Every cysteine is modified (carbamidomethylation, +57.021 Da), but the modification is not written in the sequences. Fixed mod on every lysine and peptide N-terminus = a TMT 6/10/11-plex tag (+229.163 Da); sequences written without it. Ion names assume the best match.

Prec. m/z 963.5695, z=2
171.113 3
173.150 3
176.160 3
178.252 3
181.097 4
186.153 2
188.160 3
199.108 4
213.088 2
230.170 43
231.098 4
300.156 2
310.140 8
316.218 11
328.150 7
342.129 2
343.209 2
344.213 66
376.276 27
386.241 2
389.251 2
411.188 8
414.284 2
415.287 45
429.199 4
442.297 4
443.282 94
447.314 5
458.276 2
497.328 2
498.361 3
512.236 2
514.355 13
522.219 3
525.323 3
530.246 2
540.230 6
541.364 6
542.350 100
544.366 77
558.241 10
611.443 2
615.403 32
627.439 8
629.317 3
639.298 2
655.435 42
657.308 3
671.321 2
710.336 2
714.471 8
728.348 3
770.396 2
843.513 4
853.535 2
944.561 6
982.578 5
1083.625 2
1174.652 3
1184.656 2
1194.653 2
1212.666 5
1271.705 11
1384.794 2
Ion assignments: y1 = 376.276, y2 = 447.314, y3 = 544.366, y4 = 615.403, y5 = 714.471, y6 = 843.513, y7 = 944.561, y9 = 1174.652, y10 = 1271.705, y11 = 1384.794, b1 = 344.213, b2 = 443.282, b3 = 542.350, b4 = 655.435, b6 = 853.535, b7 = 982.578, b8 = 1083.625, b9 = 1212.666, b3-17 = 525.323, b9-18 = 1194.653, a1 = 316.218, a2 = 415.287, a3 = 514.355, a4 = 627.439, internal VA = 171.113, internal PT-18 = 181.097, internal PT = 199.108, internal TE-18 = 213.088, internal TE = 231.098, internal EVA = 300.156, internal PTE-18 = 310.140, internal PTE = 328.150, internal PTET = 429.199, internal PTETE = 558.241, internal PTETEV = 657.308, whole tag = 230.170
ID: NVVLPTETEVAPAK (99%)
Monoisotopic mass: 1925.1239 Da | Explained intensity: 89% | Bond coverage: 13 of 13 | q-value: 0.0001 | Source protein: Microtubule-associated protein 4 (MAP4, P27816) | Position in protein: 333-346 | Neutral mass: 1925.124 Da

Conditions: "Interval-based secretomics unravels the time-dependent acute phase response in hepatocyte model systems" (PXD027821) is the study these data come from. Sample: Homo sapiens. Conditions of this sample: material: secretome (cell culture supernatant). Enzyme: trypsin. Which instrument? Q Exactive.